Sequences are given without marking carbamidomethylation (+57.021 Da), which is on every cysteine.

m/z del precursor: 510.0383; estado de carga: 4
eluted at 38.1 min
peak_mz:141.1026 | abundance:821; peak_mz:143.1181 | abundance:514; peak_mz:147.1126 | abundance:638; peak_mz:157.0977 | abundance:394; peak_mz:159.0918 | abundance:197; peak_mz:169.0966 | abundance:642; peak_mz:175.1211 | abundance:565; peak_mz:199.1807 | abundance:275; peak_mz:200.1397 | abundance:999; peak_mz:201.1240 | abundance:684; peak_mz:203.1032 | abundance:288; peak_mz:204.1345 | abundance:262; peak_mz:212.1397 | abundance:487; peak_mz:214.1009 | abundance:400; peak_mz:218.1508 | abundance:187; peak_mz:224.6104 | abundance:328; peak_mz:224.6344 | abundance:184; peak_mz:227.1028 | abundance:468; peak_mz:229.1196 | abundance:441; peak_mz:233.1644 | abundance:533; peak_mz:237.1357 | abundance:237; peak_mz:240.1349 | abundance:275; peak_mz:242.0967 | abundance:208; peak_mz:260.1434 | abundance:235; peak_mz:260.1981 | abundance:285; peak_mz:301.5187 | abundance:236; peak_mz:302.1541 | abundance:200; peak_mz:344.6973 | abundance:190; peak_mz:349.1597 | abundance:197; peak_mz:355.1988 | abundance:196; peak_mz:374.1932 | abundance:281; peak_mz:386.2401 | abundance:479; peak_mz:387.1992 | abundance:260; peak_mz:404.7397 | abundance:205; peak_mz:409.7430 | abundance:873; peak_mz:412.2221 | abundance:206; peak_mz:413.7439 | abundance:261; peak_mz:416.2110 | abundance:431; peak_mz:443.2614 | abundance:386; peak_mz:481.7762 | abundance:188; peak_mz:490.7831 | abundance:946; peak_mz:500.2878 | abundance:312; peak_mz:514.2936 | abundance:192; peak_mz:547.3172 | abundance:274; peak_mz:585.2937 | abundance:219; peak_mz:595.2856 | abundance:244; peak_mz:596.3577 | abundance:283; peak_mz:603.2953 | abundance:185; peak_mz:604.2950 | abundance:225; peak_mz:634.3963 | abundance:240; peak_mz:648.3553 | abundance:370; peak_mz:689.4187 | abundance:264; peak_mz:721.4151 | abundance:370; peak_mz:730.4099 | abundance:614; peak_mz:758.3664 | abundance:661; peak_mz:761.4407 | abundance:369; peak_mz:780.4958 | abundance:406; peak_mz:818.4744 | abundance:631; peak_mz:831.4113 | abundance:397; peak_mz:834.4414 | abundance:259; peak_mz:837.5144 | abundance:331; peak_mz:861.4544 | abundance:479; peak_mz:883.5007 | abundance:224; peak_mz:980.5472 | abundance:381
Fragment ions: y(9)^2 490.7831, y(1) 147.1126, b(8)^2 416.2110, b(8) 831.4113, y(9) 980.5472, y(2) 260.1981, b(3) 374.1932, y(10)^2 547.3172, y(6) 689.4187, y(7)^2 413.7439, b(2) 237.1357, y(8) 883.5007, b(6)-18 585.2937, y(7)-18^2 404.7397, b(6)^2 302.1541, y(9)-18^2 481.7762, b(6) 603.2953
Rank 1: VHHAGTLDLLPGHTQTVLK
Match confidence: confident
Competing matches: none
Molecular formula: C91H149N27O26
Calculated mass: 2036.1167 Da
Share of listed intensity explained: 23%
Bond coverage: 11 of 18
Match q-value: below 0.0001
Measured neutral mass: 2036.124 Da

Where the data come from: The sample derives from Streptomyces peucetius subsp. caesius. The digest was prepared with trypsin. The spectra come from Q Exactive HF, and fragmentation was by HCD.